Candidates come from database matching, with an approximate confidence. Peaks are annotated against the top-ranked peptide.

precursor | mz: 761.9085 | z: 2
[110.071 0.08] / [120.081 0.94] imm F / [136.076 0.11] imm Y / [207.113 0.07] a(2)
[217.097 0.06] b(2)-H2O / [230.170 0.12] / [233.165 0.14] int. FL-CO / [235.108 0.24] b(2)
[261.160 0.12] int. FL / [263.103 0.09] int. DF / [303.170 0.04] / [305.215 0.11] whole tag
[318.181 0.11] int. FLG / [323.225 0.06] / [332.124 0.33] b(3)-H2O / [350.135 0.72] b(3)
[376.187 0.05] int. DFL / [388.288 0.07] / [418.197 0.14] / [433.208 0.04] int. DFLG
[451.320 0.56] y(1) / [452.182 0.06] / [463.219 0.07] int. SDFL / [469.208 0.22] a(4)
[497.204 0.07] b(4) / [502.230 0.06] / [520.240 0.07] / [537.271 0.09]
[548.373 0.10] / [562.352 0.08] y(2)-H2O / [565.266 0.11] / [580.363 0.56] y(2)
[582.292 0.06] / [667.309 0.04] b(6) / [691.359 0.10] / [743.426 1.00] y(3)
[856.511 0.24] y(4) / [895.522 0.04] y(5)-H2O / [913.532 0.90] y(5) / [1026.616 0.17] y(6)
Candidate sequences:
#1 FSDFLGLYEK[TMTpro] | almost certain
Modifications: a TMTpro tag on K10
Elemental formula: C67[13C]7H108N12[15N]2O20
Calculated mass: 1521.8040 Da
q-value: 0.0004
Protein match: Sorting nexin-1 (Snx1, Q99N27)
Residues: 187-196
Order not fixed by the main ion series: F1-S2

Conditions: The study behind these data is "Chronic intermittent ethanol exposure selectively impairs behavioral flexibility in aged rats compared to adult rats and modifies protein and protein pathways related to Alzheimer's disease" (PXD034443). Taxon: Rattus norvegicus. Experimental condition: material: hippocampus; time: young adult (8 weeks old at start); tmt mix: ethanol gavage and water gavage rats; fraction: 5. Proteins were cut into peptides with trypsin. Spectra were acquired on Q Exactive HF.